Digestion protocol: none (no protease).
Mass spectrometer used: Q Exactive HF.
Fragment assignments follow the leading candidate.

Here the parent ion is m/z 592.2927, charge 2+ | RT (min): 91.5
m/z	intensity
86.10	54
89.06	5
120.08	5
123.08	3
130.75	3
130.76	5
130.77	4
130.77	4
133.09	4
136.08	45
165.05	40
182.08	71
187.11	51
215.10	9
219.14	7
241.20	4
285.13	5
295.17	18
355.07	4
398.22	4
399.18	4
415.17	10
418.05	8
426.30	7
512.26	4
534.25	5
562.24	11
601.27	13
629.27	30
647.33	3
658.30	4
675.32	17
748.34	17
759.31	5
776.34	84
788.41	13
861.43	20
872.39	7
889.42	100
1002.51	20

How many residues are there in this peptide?
A total of 9 residues.

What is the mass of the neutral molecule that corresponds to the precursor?
1182.571 Da, where the mass equals 2 times (m/z − 1.00728).

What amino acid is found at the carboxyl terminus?
Y = tyrosine.

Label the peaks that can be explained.
  86.10 Imm-L/I
  120.08 Imm-F
  136.08 Imm-Y
  182.08 y1
  187.11 a2
  215.10 b2
  285.13 int HF
  295.17 y2
  398.22 int HFL
  399.18 int NHF
  415.17 int YNH
  512.26 int NHFL
  562.24 int YNHF
  601.27 a5
  629.27 b5
  748.34 a6
  759.31 b6-17
  776.34 b6
  861.43 a7
  872.39 b7-17
  889.42 b7
  1002.51 b8

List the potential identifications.
1. DVYNHFLLY, 98%